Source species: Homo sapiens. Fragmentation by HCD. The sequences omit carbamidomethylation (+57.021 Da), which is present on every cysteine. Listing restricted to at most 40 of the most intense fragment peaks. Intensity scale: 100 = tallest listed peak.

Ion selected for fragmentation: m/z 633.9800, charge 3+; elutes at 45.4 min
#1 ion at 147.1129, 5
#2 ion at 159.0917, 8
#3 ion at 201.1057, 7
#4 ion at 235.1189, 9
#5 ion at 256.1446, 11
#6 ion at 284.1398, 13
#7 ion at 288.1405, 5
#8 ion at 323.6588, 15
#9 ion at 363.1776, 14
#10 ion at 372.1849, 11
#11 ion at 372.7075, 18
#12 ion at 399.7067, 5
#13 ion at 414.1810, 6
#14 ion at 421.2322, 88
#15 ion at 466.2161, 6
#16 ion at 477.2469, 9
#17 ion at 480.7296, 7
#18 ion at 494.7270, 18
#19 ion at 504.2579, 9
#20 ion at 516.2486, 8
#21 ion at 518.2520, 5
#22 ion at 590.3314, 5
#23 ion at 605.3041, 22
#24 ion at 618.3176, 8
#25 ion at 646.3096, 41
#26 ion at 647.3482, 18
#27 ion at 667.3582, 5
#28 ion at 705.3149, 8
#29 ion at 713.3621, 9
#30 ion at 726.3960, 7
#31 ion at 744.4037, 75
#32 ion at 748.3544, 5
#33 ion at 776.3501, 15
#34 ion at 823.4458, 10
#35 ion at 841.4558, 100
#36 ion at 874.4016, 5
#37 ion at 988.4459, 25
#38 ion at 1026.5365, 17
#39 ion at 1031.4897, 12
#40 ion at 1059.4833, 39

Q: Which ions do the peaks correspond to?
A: 147.1129 y1 +K, 477.2469 y4 +GSW, 590.3314 y5 +L, 647.3482 y6 +G, 744.4037 y7 +P, 372.7075 y7(2+), 841.4558 y8 +P, 421.2322 y8(2+), 1026.5365 y11 +GGA, 284.1398 b2 +PW, 518.2520 b4 +PH, 288.1405 b5(2+) +G, 646.3096 b6 +A, 323.6588 b6(2+), 372.1849 b7(2+) +P, 874.4016 b8 +M, 466.2161 b9(2+) +G, 988.4459 b10 +G, 494.7270 b10(2+), 1059.4833 b11 +A, 726.3960 y7-18, 823.4458 y8-18, 363.1776 b3-18, 256.1446 a2, 618.3176 a6, 1031.4897 a11, 235.1189 int PH, 414.1810 int PMGGA, 159.0917 immonium W

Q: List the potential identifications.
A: {"PWPHGAPMGGAPPGLGSWK": "confident"}

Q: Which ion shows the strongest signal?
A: It is y8 at m/z 841.4558: the last 8 residues (PPGLGSWK), charge 1+.

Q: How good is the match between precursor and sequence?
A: Calculation gives m/z 633.9823, hence an error of -3.6 ppm.

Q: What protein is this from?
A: Uronyl 2-sulfotransferase (UST, Q9Y2C2), residues 14 to 32.

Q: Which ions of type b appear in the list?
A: b2, b4, b5, b6, b7, b8, b9, b10 and b11.